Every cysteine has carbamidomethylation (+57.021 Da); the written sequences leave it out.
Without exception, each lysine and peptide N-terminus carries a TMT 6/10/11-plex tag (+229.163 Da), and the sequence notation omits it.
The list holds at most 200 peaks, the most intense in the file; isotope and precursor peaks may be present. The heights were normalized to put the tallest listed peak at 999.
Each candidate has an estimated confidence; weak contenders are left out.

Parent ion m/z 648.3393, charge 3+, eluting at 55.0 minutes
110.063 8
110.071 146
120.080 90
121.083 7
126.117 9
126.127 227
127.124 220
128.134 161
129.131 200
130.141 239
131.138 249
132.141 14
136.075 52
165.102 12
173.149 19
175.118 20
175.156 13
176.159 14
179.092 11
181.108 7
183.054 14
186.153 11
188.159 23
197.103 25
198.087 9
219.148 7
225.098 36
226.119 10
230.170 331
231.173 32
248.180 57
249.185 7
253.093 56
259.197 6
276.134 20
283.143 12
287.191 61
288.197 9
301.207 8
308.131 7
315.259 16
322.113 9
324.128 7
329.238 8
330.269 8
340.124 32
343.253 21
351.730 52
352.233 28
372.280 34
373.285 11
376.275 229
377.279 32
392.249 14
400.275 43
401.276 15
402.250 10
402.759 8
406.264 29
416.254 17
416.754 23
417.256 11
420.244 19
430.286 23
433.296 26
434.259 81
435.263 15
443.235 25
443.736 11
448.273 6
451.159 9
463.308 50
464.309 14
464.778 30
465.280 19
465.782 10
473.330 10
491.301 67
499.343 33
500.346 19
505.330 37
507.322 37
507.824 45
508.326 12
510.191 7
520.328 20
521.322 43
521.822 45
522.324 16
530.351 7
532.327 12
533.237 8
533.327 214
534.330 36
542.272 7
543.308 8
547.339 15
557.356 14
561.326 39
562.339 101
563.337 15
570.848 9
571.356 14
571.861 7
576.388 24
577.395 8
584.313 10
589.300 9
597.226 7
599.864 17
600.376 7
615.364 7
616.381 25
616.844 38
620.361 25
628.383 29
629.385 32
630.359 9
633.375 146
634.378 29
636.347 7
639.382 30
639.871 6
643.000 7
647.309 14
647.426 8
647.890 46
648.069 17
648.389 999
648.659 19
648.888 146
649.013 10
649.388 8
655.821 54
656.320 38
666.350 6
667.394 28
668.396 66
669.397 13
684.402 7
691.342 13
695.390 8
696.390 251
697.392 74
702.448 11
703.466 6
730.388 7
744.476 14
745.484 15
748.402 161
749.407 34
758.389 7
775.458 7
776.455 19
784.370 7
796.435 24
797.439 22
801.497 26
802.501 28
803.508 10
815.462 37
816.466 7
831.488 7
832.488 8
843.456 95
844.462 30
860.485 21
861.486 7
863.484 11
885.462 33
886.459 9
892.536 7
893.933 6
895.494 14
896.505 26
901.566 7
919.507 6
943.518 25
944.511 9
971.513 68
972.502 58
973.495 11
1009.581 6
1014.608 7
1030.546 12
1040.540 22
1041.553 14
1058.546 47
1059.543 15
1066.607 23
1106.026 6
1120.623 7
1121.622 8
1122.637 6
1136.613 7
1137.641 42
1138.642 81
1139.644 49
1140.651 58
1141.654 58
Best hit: GFVYFQSHDAADK
Match confidence: very strong, 99%
Could also be: n/a
Modified residues: only the fixed ones
Molecular formula: C84[13C]8H133N19[15N]2O25
Explained intensity: 55%
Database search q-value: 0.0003
Protein: Heterogeneous nuclear ribonucleoprotein A0 (Hnrnpa0, Q9CX86)
Location: 142-154
Species: Mus musculus
Precursor neutral mass: 1941.996 Da
Stretches of unproven order: none
Fragment assignments: 376.275 (y1) | 491.301 (y2) | 562.339 (y3) | 633.375 (y4) | 748.402 (y5) | 885.462 (y6) | 443.235 (y6²⁺) | 287.191 (b1) | 434.259 (b2) | 533.327 (b3) | 696.390 (b4) | 843.456 (b5) | 971.513 (b6) | 1058.546 (b7) | 655.821 (b9²⁺) | 691.342 (b10²⁺) | 784.370 (b12²⁺) | 615.364 (y4-H2O) | 730.388 (y5-H2O) | 1040.540 (b7-H2O) | 589.300 (b8-H2O²⁺) | 259.197 (a1) | 406.264 (a2) | 505.330 (a3) | 668.396 (a4) | 815.462 (a5) | 943.518 (a6) | 1030.546 (a7) | 197.103 (internal SH-CO) | 225.098 (internal SH) | 253.093 (internal HD) | 276.134 (internal FQ) | 322.113 (internal SHD-H2O) | 324.128 (internal HDA) | 340.124 (internal SHD) | 110.071 (imm(H)) | 120.080 (imm(F)) | 136.075 (imm(Y)) | 230.170 (tag ion) | 126.117 (reporter ion) | 126.127 (reporter ion) | 127.124 (reporter ion) | 128.134 (reporter ion) | 129.131 (reporter ion) | 130.141 (reporter ion) | 131.138 (reporter ion) | 121.083 (imm(F) 13C) | 132.141 (reporter ion 13C) | 231.173 (tag ion 13C) | 288.197 (b1 13C) | 377.279 (y1 13C) | 435.263 (b2 13C) | 443.736 (y6²⁺ 13C) | 534.330 (b3 13C) | 563.337 (y3 13C) | 634.378 (y4 13C) | 656.320 (b9²⁺ 13C) | 669.397 (a4 13C) | 697.392 (b4 13C) | 749.407 (y5 13C) | 816.466 (a5 13C) | 844.462 (b5 13C) | 886.459 (y6 13C) | 1059.543 (b7 13C)

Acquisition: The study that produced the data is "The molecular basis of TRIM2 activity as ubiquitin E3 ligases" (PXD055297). Organisms in this study: Homo sapiens and Mus musculus. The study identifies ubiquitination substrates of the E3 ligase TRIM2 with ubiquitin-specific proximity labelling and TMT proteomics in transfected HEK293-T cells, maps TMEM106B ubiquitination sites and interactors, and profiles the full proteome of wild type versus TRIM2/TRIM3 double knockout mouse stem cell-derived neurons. Sample details: method: TMT isobaric labelling, high pH reversed-phase fractionation, nanoLC-MS/MS DDA; fraction: fraction 3. Cleavage enzyme: trypsin. The spectra were recorded with HCD fragmentation.